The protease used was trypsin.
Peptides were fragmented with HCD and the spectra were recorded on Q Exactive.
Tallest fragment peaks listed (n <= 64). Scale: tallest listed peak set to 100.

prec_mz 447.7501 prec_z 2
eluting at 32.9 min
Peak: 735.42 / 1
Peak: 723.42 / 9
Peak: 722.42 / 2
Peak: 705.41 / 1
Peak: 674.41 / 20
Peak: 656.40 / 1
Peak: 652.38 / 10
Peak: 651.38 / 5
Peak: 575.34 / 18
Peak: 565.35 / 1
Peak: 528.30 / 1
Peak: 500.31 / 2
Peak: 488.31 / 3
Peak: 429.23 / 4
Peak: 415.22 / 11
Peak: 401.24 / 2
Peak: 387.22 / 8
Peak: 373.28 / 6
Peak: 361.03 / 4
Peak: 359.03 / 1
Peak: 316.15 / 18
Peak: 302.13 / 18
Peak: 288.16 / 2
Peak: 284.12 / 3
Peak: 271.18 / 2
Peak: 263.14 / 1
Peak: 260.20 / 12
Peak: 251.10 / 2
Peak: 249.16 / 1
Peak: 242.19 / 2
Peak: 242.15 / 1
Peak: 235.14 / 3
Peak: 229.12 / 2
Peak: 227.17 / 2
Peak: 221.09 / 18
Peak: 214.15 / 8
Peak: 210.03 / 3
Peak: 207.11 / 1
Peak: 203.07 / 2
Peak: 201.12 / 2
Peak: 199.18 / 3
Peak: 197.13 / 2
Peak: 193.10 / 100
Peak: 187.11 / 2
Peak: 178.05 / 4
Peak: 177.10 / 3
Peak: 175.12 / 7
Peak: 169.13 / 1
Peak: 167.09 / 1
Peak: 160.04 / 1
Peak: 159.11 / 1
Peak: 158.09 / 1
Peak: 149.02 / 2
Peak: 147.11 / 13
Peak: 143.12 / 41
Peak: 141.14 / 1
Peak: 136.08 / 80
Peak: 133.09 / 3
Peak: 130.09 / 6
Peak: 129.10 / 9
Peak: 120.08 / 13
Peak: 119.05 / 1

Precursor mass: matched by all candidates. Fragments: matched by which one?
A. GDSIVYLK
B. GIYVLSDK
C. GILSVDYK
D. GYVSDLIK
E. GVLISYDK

D, namely GYVSDLIK.

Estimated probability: 99%
Interpreted peaks: 193.10 a2 | 136.08 Y immonium | 674.41 y6 | 575.34 y5 | 221.09 b2 | 316.15 int. SDL | 302.13 int. VSD | 147.11 y1 | 260.20 y2 | 415.22 int. VSDL | 129.10 y1-H2O | 130.09 y1-NH3 | 373.28 y3 | 429.23 int. SDLI | 235.14 int. YV-CO | 284.12 int. VSD-H2O | 488.31 y4 | 199.18 int. LI-CO | 229.12 int. DL | 242.19 y2-H2O | 187.11 int. VS | 203.07 int. SD | 201.12 int. DL-CO | 227.17 int. LI | 656.40 y6-H2O | 159.11 int. VS-CO | 263.14 int. YV